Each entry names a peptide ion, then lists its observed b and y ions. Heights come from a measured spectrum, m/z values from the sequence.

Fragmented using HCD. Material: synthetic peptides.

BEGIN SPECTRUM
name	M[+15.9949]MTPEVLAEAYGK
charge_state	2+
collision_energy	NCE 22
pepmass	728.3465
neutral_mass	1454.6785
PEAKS
[147.113]=2 y1
[204.134]=5 y2
[279.083]=71 b2
[367.198]=4 y3
[380.131]=63 b3
[438.235]=5 y4
[538.785]=8 y10^2
[567.277]=4 y5
[589.309]=10 y11^2
[606.226]=2 b5
[638.314]=8 y6
[705.295]=5 b6
[751.398]=10 y7
[818.379]=3 b7
[850.467]=4 y8
[889.416]=2 b8
[979.509]=3 y9
[1018.458]=1 b9
[1076.562]=100 y10
[1089.495]=2 b10
[1177.610]=22 y11
[1252.559]=2 b11
[1308.650]=2 y12
END SPECTRUM

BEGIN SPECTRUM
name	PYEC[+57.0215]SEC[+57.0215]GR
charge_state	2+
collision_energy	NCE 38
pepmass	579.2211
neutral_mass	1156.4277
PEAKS
[175.119]=8 y1
[232.140]=5 y2
[261.123]=30 b2
[390.166]=15 b3
[392.171]=20 y3
[521.214]=8 y4
[608.246]=27 y5
[768.276]=55 y6
[897.319]=100 y7
[1060.382]=69 y8
END SPECTRUM

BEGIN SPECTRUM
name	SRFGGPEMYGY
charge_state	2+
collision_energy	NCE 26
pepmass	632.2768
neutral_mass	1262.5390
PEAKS
[182.081]=46 y1
[239.103]=58 y2
[244.140]=2 b2
[366.177]=4 b7^2
[402.166]=23 y3
[431.697]=18 b8^2
[448.230]=2 b4
[505.252]=7 b5
[513.229]=7 b9^2
[533.206]=4 y4
[541.740]=8 b10^2
[731.347]=42 b7
[759.302]=2 y6
[862.388]=100 b8
[1020.413]=2 y9
[1025.451]=61 b9
[1082.472]=29 b10
END SPECTRUM

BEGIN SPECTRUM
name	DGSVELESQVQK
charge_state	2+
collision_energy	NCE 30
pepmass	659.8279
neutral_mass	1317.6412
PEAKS
[147.113]=24 y1
[173.056]=15 b2
[260.088]=71 b3
[275.171]=22 y2
[359.156]=14 b4
[374.240]=22 y3
[480.753]=1 y8^2
[488.199]=16 b5
[502.298]=9 y4
[530.288]=4 y9^2
[589.330]=56 y5
[601.283]=5 b6
[602.314]=3 y11^2
[718.373]=66 y6
[730.325]=3 b7
[817.357]=1 b8
[831.457]=81 y7
[960.500]=100 y8
[1044.484]=2 b10
[1059.568]=15 y9
[1146.600]=2 y10
END SPECTRUM